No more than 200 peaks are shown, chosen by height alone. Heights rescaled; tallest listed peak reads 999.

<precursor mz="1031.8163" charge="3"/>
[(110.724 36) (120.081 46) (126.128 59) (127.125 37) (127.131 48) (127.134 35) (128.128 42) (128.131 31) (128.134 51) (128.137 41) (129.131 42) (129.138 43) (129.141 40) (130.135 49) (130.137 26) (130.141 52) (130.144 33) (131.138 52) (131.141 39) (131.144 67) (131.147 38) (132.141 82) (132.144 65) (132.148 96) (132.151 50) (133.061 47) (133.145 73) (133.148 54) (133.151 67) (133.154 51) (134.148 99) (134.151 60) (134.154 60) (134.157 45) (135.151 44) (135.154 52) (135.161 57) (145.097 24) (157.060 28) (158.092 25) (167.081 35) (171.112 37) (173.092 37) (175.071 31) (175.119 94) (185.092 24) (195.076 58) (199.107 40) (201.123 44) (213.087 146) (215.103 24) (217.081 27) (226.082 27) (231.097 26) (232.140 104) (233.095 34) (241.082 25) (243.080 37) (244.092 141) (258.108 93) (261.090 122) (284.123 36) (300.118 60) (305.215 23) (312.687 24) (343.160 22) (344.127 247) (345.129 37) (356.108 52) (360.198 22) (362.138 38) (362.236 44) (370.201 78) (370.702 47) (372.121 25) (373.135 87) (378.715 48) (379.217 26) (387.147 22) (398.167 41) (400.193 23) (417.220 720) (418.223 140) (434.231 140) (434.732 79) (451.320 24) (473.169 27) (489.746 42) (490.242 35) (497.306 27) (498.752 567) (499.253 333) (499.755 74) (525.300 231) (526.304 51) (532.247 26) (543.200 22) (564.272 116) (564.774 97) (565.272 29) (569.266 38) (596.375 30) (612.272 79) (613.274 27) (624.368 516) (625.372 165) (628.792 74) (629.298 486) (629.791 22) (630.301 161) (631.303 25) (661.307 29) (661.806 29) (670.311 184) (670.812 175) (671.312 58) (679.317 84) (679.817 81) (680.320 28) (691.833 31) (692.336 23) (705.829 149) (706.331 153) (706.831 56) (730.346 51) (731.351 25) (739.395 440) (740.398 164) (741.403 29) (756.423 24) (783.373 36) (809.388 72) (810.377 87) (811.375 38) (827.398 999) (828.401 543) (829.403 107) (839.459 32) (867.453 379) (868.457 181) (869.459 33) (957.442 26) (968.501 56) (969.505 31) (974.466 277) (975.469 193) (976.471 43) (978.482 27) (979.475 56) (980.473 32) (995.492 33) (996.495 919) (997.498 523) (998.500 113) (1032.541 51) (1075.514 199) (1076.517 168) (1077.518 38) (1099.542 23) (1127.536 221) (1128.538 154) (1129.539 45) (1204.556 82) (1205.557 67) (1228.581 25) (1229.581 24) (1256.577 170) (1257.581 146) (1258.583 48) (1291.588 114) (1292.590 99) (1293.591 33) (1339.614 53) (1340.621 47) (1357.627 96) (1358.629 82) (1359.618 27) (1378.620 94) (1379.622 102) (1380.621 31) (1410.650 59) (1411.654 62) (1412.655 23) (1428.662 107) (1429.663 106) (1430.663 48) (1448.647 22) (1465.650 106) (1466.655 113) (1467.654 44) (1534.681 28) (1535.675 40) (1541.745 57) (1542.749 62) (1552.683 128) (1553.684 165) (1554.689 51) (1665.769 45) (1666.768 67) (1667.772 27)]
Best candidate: [+304.2071]-GYVDQEMETALSSSSETFPTPDGQGR
Assignment confidence: 99%
PTMs: a TMTpro tag on the N-terminus; Elemental formula: C124[13C]7H202N32[15N]2O50S; Monoisotopic mass: 3092.4205 Da; Cleavages seen: 25 of 25; Measured neutral mass: 3092.427 Da
Interpreted peaks: 120.081 [immonium F] | 126.128 [reporter] | 127.125 [reporter] | 127.131 [reporter] | 127.134 [reporter] | 128.128 [reporter] | 128.131 [reporter] | 128.134 [reporter] | 128.137 [reporter] | 129.131 [reporter] | 129.138 [reporter] | 129.141 [reporter] | 130.135 [reporter] | 130.137 [reporter] | 130.141 [reporter] | 130.144 [reporter] | 131.138 [reporter] | 131.141 [reporter] | 131.144 [reporter] | 131.147 [reporter] | 132.141 [reporter] | 132.144 [reporter] | 132.148 [reporter] | 132.151 [reporter] | 133.145 [reporter] | 133.148 [reporter] | 133.151 [reporter] | 133.154 [reporter] | 134.148 [reporter] | 134.151 [reporter] | 134.154 [reporter] | 134.157 [reporter] | 135.151 [reporter] | 135.154 [reporter] | 135.161 [reporter] | 145.097 [int. TA-CO] | 157.060 [int. SS-H2O] | 158.092 [y1-NH3] | 171.112 [int. PT-CO] | 173.092 [int. TA] | 175.071 [int. SS] | 175.119 [y1] | 185.092 [int. PD-CO] | 199.107 [int. PT] | 201.123 [int. LS] | 213.087 [int. PD] | 215.103 [int. VD] | 217.081 [int. SE] | 231.097 [int. ET] | 232.140 [y2] | 233.095 [int. EM-CO] | 243.080 [int. EM-H2O] | 244.092 [int. DQ] | 258.108 [int. QE] | 261.090 [int. EM] | 305.215 [tag ion] | 343.160 [int. VDQ] | 344.127 [int. MET-H2O] | 345.129 [int. MET-H2O M+1] | 360.198 [y3] | 362.138 [int. MET] | 362.236 [b1] | 373.135 [int. DQE] | 398.167 [int. PDGQ] | 400.193 [y4-NH3] | 417.220 [y4] | 418.223 [y4 M+1] | 497.306 [a2] | 525.300 [b2] | 526.304 [b2 M+1] | 532.247 [y5] | 596.375 [a3] | 612.272 [y6-NH3] | 613.274 [y6-NH3 M+1] | 624.368 [b3] | 625.372 [b3 M+1] | 629.298 [y6] | 630.301 [y6 M+1] | 631.303 [y6 M+2] | 730.346 [y7] | 731.351 [y7 M+1] | 739.395 [b4] | 740.398 [b4 M+1] | 741.403 [b4 M+2] | 809.388 [y8-H2O] | 810.377 [y8-NH3] | 811.375 [y8-NH3 M+1] | 827.398 [y8] | 828.401 [y8 M+1] | 829.403 [y8 M+2] | 839.459 [a5] | 867.453 [b5] | 868.457 [b5 M+1] | 869.459 [b5 M+2] | 957.442 [y9-NH3] | 968.501 [a6] | 969.505 [a6 M+1] | 974.466 [y9] | 975.469 [y9 M+1] | 976.471 [y9 M+2] | 978.482 [b6-H2O] | 979.475 [b6-NH3] | 980.473 [b6-NH3 M+1] | 996.495 [b6] | 997.498 [b6 M+1] | 998.500 [b6 M+2] | 1075.514 [y10] | 1076.517 [y10 M+1] | 1077.518 [y10 M+2] | 1099.542 [a7] | 1127.536 [b7] | 1128.538 [b7 M+1] | 1129.539 [b7 M+2] | 1204.556 [y11] | 1205.557 [y11 M+1] | 1228.581 [a8] | 1229.581 [a8 M+1] | 1256.577 [b8] | 1257.581 [b8 M+1] | 1258.583 [b8 M+2] | 1291.588 [y12] | 1292.590 [y12 M+1] | 1293.591 [y12 M+2] | 1339.614 [b9-H2O] | 1340.621 [b9-H2O M+1] | 1357.627 [b9] | 1358.629 [b9 M+1] | 1378.620 [y13] | 1379.622 [y13 M+1] | 1380.621 [y13 M+2] | 1410.650 [b10-H2O] | 1411.654 [b10-H2O M+1] | 1412.655 [b10-H2O M+2] | 1428.662 [b10] | 1429.663 [b10 M+1] | 1430.663 [b10 M+2] | 1465.650 [y14] | 1466.655 [y14 M+1] | 1467.654 [y14 M+2] | 1534.681 [y15-H2O] | 1535.675 [y15-H2O M+1] | 1541.745 [b11] | 1542.749 [b11 M+1] | 1552.683 [y15] | 1553.684 [y15 M+1] | 1554.689 [y15 M+2] | 1665.769 [y16] | 1666.768 [y16 M+1] | 1667.772 [y16 M+2]

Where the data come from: The sample comes from Homo sapiens. The sample was digested using trypsin. Fragmentation used: HCD.